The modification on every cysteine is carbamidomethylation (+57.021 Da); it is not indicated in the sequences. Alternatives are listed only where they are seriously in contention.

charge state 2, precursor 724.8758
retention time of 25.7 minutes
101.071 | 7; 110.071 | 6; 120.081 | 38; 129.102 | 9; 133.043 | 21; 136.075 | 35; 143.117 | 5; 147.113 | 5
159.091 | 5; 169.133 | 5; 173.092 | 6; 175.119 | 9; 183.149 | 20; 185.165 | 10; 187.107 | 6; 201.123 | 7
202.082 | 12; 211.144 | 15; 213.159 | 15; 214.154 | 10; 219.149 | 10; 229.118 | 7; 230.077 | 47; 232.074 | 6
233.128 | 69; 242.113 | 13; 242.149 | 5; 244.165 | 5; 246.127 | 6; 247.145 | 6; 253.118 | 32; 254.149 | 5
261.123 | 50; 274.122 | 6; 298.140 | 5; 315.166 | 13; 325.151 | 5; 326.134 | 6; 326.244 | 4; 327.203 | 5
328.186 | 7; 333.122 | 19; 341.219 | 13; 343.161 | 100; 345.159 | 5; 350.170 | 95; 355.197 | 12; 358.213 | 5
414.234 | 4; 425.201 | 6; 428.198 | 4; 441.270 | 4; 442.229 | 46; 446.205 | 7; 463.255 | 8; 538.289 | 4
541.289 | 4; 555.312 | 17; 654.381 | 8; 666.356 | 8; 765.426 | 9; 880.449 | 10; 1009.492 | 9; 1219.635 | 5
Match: NDLVLVTACLPYA [0.99]
PTMs: only the fixed ones
Calculated monoisotopic mass: 1447.7381 Da
Share of listed intensity explained: 75%
Cleavages seen: 8 of 12
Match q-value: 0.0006
Measured neutral mass: 1447.737 Da
Peaks accounted for:
101.071 | 7 unknown; 110.071 | 6 unknown; 120.081 | 38 unknown; 129.102 | 9 unknown; 133.043 | 21 imm C(cam); 136.075 | 35 imm Y; 143.117 | 5 unknown; 147.113 | 5 unknown
159.091 | 5 unknown; 169.133 | 5 unknown; 173.092 | 6 int. TA; 175.119 | 9 unknown; 183.149 | 20 int. LP-CO; 185.165 | 10 int. LV-CO; 187.107 | 6 unknown; 201.123 | 7 int. VT
202.082 | 12 a_2; 211.144 | 15 int. LP; 213.159 | 15 int. LV; 214.154 | 10 unknown; 219.149 | 10 unknown; 229.118 | 7 int. DL; 230.077 | 47 b_2; 232.074 | 6 int. AC
233.128 | 69 int. PY-CO; 242.113 | 13 unknown; 242.149 | 5 unknown; 244.165 | 5 unknown; 246.127 | 6 int. CL-CO; 247.145 | 6 unknown; 253.118 | 32 y_2; 254.149 | 5 unknown
261.123 | 50 int. PY; 274.122 | 6 int. CL; 298.140 | 5 unknown; 315.166 | 13 a_3; 325.151 | 5 b_3-H2O; 326.134 | 6 b_3-NH3; 326.244 | 4 int. LVL; 327.203 | 5 unknown
328.186 | 7 int. DLV; 333.122 | 19 int. TAC; 341.219 | 13 unknown; 343.161 | 100 b_3; 345.159 | 5 int. ACL; 350.170 | 95 y_3; 355.197 | 12 unknown; 358.213 | 5 unknown
414.234 | 4 a_4; 425.201 | 6 b_4-NH3; 428.198 | 4 unknown; 441.270 | 4 int. DLVL; 442.229 | 46 b_4; 446.205 | 7 int. TACL; 463.255 | 8 y_4; 538.289 | 4 b_5-NH3
541.289 | 4 unknown; 555.312 | 17 b_5; 654.381 | 8 b_6; 666.356 | 8 unknown; 765.426 | 9 unknown; 880.449 | 10 unknown; 1009.492 | 9 unknown; 1219.635 | 5 unknown

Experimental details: The sample was digested using trypsin. MS instrument: Q Exactive HF | fragmentation: HCD.